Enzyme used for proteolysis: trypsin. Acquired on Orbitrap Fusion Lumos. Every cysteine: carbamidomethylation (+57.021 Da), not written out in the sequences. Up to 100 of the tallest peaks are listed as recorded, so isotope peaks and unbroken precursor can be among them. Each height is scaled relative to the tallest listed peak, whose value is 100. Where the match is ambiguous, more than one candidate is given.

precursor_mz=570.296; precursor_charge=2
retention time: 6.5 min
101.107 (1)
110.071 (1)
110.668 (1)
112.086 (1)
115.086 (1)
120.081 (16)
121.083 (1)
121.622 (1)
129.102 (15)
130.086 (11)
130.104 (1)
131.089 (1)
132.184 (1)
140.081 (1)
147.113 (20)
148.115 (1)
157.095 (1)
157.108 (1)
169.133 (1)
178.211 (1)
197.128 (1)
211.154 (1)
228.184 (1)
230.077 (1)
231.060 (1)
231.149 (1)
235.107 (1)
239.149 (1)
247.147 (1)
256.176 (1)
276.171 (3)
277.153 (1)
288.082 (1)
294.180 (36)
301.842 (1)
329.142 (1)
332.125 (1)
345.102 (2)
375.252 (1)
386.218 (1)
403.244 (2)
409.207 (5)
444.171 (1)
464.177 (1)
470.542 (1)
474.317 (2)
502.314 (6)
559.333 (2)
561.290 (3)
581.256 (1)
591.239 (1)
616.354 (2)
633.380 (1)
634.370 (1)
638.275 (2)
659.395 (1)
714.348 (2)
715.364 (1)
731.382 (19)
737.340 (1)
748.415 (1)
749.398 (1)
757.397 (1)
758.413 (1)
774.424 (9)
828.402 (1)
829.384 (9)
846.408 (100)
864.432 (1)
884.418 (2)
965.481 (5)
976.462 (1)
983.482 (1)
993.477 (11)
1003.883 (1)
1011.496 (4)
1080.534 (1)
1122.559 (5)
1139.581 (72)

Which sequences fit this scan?
RVFVGGDDFK
Probability: 0.99

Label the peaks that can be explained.
101.107 K immonium
112.086 R-NH3 immonium
120.081 F immonium
121.083 F immonium iso1
129.102 y1-H2O
130.086 y1-NH3
130.104 y1-H2O iso1
131.089 y1-NH3 iso1
147.113 y1
148.115 y1 iso1
228.184 a2
230.077 internal GGD
231.060 internal DD
239.149 b2-NH3
256.176 b2
276.171 y2-H2O
277.153 y2-NH3
288.082 internal GDD
294.180 y2
329.142 internal VGGD
345.102 internal GGDD
375.252 a3
386.218 b3-NH3
403.244 b3
409.207 y3
474.317 a4
502.314 b4
559.333 b5
561.290 prec-H2O²⁺
581.256 y5
616.354 b6
638.275 y6
731.382 b7
737.340 y7
828.402 b8-H2O
829.384 b8-NH3
846.408 b8
884.418 y8
965.481 a9
983.482 y9
993.477 b9
1139.581 prec

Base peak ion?
The signal at m/z 846.408 corresponds to b8, namely the first 8 residues (RVFVGGDD), charge 1+.

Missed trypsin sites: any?
The missed-cleavage count is 1, with no cut after R1.